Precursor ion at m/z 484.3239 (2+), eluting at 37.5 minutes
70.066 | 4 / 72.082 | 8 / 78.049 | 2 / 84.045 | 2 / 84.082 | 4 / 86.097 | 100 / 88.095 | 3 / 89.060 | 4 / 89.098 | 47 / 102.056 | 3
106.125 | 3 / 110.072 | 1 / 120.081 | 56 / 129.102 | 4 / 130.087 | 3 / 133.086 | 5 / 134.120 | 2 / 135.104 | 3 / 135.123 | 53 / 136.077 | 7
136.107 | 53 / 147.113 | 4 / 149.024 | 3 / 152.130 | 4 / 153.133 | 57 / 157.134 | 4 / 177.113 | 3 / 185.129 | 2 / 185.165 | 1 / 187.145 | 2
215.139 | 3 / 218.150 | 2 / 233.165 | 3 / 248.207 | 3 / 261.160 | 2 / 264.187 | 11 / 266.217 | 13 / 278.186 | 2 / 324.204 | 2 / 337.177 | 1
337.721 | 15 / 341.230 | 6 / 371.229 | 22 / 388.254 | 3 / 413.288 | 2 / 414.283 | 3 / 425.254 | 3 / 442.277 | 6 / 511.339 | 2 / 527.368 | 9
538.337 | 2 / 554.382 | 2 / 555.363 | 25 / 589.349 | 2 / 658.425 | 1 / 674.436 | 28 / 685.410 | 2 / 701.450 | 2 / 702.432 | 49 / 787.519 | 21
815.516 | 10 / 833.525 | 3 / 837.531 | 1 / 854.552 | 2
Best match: K[Label:13C(6)]LER[Label:13C(6)]YLK[Label:13C(6)] (0.75)
Fragment matches: 84.045 [E-H2O immonium]; 86.097 [L/I immonium]; 102.056 [E immonium]; 135.123 [y1-H2O+]; 136.077 [Y immonium]; 136.107 [y1-NH3+]; 153.133 [y1+]; 248.207 [b2+]; 266.217 [y2+]; 674.436 [a5+]; 685.410 [b5-NH3+]; 702.432 [b5+]; 787.519 [a6+]; 815.516 [b6+]; 833.525 [y6+]

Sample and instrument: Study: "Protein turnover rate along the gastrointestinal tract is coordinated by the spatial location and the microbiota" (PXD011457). Derived from Mus musculus. For digestion, trypsin was used. Dissociation method: HCD.